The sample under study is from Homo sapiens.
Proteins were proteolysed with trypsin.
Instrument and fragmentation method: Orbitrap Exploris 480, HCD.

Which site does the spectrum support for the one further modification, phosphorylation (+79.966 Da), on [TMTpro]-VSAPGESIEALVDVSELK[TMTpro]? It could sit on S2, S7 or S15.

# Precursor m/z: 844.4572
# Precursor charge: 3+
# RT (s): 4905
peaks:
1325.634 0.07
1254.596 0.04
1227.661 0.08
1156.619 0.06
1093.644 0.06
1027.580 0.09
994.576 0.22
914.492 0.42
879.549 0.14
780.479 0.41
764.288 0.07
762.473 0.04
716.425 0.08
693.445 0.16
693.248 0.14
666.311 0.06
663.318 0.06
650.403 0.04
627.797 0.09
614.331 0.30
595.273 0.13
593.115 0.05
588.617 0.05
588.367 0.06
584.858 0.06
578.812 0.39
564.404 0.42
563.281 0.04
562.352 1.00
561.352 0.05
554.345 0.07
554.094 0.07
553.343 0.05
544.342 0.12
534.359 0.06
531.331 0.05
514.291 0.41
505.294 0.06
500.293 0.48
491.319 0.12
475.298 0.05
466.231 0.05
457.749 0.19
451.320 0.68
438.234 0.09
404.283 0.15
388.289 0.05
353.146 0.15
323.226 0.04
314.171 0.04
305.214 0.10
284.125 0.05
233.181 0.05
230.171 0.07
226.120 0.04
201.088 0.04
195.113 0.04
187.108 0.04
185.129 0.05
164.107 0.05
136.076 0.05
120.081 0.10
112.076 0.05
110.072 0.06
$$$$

Site: S7. Peptide: [TMTpro]-VSAPGES[Phospho]IEALVDVSELK[TMTpro]. When tested against b2 at 491.319, b3 at 562.352 and b5 at 716.425, the placement at S7 holds and the placement at S2 does not. The ion evidence from y4 at 780.479, y5 at 879.549 and y6 at 994.576 matches a modified S7 and not a modification on S15.

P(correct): 99%
Peak identities: 185.129 is internal AL, 187.108 is internal VS, 201.088 is internal EA, 226.120 is internal APG, 284.125 is internal PGE, 305.214 is cleaved tag, 314.171 is internal IEA, 404.283 is b1, 451.320 is y1, 491.319 is b2, 534.359 is a3, 544.342 is b3-H2O, 562.352 is b3, 564.404 is y2, 693.248 is internal PGES[Phospho]IE, 693.445 is y3, 716.425 is b5, 762.473 is y4-H2O, 780.479 is y4, 879.549 is y5, 914.492 is b7-H3PO4, 994.576 is y6, 1027.580 is b8-H3PO4, 1093.644 is y7, 1156.619 is b9-H3PO4, 1227.661 is b10-H3PO4, 1254.596 is b9, 1325.634 is b10